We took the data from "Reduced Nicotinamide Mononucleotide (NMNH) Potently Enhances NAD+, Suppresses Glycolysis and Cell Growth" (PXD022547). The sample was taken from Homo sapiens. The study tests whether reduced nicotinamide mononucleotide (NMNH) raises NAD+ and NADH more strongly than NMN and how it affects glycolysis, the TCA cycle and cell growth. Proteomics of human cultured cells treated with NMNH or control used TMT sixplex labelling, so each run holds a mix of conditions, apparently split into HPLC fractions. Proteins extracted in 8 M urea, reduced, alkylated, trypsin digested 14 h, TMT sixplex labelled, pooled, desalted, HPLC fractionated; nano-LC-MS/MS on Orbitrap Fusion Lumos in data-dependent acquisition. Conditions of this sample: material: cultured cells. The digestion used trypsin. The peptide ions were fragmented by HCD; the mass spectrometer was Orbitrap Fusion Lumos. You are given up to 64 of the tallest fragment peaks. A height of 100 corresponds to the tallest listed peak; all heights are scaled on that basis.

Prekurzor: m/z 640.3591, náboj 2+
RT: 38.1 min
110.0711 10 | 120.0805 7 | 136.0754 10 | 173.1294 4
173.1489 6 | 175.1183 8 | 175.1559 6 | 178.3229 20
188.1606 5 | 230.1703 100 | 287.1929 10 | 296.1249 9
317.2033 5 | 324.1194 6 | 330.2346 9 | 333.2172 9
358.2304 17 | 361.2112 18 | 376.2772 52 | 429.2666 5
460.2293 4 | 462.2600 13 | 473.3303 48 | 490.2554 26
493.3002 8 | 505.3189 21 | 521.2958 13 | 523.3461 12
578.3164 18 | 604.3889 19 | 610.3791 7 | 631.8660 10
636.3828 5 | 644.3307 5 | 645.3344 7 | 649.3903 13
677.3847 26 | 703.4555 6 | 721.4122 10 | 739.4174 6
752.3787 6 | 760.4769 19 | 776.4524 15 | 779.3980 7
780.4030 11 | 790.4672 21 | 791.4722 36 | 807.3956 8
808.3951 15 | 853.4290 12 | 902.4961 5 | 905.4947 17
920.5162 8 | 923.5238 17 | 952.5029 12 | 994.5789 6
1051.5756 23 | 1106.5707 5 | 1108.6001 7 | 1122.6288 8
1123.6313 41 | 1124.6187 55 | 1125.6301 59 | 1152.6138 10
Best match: [TMT6plex]-MEPGYPK[TMT6plex]
Conf.: 95%
Mods: a TMT 6/10/11-plex tag on the N-terminus and a TMT 6/10/11-plex tag on K7
Molecular formula: C53[13C]8H96N10[15N]2O15S
Matched intensity: 31%
Precursor neutral mass: 1278.704 Da
Residues the ladder does not order: P3-G4
Peak identities: 136.0754 (immonium Y), 230.1703 (whole tag), 333.2172 (a1), 361.2112 (b1), 376.2772 (y1), 462.2600 (a2), 473.3303 (y2), 490.2554 (b2), 644.3307 (b4), 779.3980 (a5), 790.4672 (y5), 807.3956 (b5)
Another precursor seems to contribute: [TMT6plex]-GAYGVVEK[TMT6plex] [z=2] - 358.2304 (b2), 505.3189 (y2), 521.2958 (b3), 578.3164 (b4), 604.3889 (y3), 677.3847 (b5), 703.4555 (y4), 760.4769 (y5), 776.4524 (b6), 905.4947 (b7), 994.5789 (y7)